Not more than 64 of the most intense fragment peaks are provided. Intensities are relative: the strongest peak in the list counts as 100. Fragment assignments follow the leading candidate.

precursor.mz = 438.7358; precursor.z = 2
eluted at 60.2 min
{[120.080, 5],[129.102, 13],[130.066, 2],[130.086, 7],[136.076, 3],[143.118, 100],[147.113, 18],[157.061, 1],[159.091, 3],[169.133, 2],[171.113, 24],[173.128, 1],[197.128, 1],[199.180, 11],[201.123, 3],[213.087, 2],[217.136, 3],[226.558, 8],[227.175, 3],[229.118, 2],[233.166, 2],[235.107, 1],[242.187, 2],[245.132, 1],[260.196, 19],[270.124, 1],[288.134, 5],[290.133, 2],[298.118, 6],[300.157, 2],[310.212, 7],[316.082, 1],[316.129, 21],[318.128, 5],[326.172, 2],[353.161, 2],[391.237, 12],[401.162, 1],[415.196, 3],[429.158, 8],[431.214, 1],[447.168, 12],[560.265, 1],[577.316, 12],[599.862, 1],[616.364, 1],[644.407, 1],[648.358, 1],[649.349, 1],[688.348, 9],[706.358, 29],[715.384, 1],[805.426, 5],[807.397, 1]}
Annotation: 147.113: y_1 | 260.196: y_2 | 391.237: y_3 | 577.316: y_4 | 706.358: y_5 | 805.426: y_6 | 171.113: b_2 | 300.157: b_3 | 129.102: y_1-H2O | 130.086: y_1-NH3 | 242.187: y_2-H2O | 688.348: y_5-H2O | 143.118: a_2 | 201.123: int VE-CO | 217.136: int ML-CO | 229.118: int VE | 245.132: int ML | 288.134: int EW-CO | 290.133: int WM-CO | 298.118: int EW-H2O | 316.129: int EW | 318.128: int WM | 415.196: int VEW | 429.158: int EWM-H2O | 431.214: int WML | 447.168: int EWM | 159.091: immonium W
Likeliest peptide: AVEWMLK (99%)
Monoisotopic mass: 875.4575 Da
Precursor mass error: -0.5 ppm
Backbone bonds with an ion: 6 of 6
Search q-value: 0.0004
Protein: Small ribosomal subunit protein bS16 (rpsP, H9UBZ0)
Precursor neutral mass: 875.457 Da
Residues whose order the peaks leave open: none

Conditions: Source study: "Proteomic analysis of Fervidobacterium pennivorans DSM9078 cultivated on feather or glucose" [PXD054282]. Sampled organism(s): Fervidobacterium pennivorans DSM 9078. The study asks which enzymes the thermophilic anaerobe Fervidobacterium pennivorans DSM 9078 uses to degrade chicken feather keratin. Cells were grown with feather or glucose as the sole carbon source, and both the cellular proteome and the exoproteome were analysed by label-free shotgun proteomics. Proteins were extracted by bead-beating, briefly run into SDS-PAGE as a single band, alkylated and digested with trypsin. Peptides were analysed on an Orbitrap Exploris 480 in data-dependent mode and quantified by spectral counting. Recorded for this sample: strain: DSM 9078; genome: CP003260. The digestion used trypsin. The data come from Orbitrap Exploris 480.